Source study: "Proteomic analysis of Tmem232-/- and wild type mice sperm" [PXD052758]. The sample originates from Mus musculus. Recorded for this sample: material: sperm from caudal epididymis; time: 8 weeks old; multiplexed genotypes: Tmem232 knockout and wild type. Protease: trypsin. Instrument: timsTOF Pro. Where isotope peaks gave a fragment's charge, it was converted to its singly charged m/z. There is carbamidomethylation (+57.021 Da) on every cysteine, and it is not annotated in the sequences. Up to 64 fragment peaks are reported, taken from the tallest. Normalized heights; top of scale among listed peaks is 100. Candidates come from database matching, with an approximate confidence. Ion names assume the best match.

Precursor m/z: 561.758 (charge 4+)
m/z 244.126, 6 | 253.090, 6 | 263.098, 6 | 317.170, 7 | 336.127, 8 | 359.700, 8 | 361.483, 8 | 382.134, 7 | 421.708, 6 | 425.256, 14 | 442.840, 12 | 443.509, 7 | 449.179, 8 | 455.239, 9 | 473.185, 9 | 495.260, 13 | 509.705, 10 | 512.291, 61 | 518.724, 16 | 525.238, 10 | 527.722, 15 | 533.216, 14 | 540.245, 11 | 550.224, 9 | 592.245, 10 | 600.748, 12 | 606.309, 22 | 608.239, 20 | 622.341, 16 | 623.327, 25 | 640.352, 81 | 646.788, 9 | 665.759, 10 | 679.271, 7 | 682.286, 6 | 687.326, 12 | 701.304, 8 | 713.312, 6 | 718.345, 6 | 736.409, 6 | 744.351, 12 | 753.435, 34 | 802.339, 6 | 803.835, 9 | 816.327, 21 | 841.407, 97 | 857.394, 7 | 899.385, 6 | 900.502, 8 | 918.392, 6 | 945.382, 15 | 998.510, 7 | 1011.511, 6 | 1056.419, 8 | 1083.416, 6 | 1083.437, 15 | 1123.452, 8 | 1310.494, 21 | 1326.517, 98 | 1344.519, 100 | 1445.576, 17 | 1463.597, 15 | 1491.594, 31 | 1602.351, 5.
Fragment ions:
y3: 425.256
y4: 512.291
y5: 640.352
y6: 753.435
y7: 900.502
b3: 382.134
b5: 701.304
b6: 816.327
b7: 945.382
b7^2+: 473.185
b8^3+: 361.483
b10: 1344.519
b11: 1491.594
y4-17: 495.260
y5-18: 622.341
y5-17: 623.327
y6-17: 736.409
y8-17: 998.510
y13-18^2+: 841.407
b10-18: 1326.517
a11: 1463.597
int. DYRD: 550.224
Potential peptides:
- EHDYRDEHFDFIQSHIR - 0.99
Modifications: none | Chemical formula: C99H138N30O31 | Calculated monoisotopic mass: 2243.0144 Da | Explained intensity: 62% | Bond coverage: 10 of 16 | From protein: Cytoplasmic dynein 1 light intermediate chain 1 (Dync1li1, Q8R1Q8) | Taxon: Mus musculus | Measured neutral mass: 2243.003 Da | Order taken from the database: E1-D3, Y4-R5, F9-D10, H15-R17